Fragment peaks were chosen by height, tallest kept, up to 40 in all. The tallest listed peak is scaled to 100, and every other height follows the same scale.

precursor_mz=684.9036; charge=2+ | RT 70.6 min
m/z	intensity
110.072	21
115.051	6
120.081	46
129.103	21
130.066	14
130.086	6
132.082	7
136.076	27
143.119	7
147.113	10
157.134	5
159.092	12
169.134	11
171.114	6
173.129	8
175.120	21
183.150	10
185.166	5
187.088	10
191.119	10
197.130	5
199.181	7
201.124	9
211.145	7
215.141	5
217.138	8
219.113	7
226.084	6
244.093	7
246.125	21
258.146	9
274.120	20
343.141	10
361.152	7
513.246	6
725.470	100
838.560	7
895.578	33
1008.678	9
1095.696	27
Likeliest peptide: SWSLGIPVGLAIR (highly likely); SWSLGIPVGIALR (less likely); SWSLGIPVGIAIR (less likely)
Elemental formula: C64H105N17O16 | Monoisotopic mass: 1367.7925 Da | Precursor error: +0.1 ppm | Intensity explained: 59% | Bond coverage: 6 of 12 | Neutral mass: 1367.793 Da
Ion assignments for the first candidate:
175.120 → y1
725.470 → y7
838.560 → y8
895.578 → y9
1095.696 → y11
274.120 → b2
361.152 → b3
343.141 → b3-H2O
513.246 → b5-H2O
246.125 → a2
143.119 → int(LG-CO)
169.134 → int(PV-CO)
171.114 → int(LG)
173.129 → int(SL-CO)
183.150 → int(IP-CO)
197.130 → int(PV)
201.124 → int(SL)
211.145 → int(IP)
258.146 → int(SLG)
159.092 → Imm-W

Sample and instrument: Proteolysis was carried out with trypsin. Dissociation method: HCD.